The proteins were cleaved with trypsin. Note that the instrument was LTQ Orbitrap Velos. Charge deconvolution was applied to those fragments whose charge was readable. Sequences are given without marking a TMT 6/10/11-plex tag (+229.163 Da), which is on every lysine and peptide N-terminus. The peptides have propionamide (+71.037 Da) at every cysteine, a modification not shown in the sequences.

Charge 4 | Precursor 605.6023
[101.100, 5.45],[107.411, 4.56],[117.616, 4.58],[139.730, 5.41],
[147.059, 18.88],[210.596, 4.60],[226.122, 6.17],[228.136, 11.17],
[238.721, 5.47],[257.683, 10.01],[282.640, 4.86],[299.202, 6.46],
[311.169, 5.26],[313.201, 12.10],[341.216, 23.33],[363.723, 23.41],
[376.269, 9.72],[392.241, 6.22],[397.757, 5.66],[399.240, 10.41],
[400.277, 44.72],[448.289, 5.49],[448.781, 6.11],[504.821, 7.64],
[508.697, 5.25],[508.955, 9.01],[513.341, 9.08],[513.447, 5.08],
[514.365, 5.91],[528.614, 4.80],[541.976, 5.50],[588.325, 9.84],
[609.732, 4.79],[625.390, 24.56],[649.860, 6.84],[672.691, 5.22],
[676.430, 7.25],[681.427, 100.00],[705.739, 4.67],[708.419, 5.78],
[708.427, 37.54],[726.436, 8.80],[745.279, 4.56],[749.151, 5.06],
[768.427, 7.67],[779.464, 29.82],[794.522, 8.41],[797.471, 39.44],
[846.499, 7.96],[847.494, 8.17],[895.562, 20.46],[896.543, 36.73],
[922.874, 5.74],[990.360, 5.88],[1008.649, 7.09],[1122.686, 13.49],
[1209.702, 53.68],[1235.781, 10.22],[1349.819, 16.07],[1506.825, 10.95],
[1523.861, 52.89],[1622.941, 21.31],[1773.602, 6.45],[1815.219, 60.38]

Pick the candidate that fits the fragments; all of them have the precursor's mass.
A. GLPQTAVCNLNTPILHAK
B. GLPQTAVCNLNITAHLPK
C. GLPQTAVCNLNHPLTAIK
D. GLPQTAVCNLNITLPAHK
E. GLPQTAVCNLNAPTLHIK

Answer: D
The b and y ions that match come to 14 for A, 18 for B, 14 for C, 21 for D and 15 for E.

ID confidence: near certain, 99%
Explained peaks:
- y1+, 376.269
- y2+, 513.341
- y4+, 681.427
- y4++, 341.216
- y5+, 794.522
- y5++, 397.757
- y6+, 895.562
- y6++, 448.289
- y7+, 1008.649
- y7++, 504.821
- y8+, 1122.686
- y9+, 1235.781
- y10+, 1349.819
- y11+, 1523.861
- y12+, 1622.941
- y13++, 847.494
- b2+, 400.277
- b4+, 625.390
- b5+, 726.436
- b6+, 797.471
- b7+, 896.543
- b5-H2O+, 708.427
- b6-H2O+, 779.464
- b12-H2O+, 1506.825
- int NL, 228.136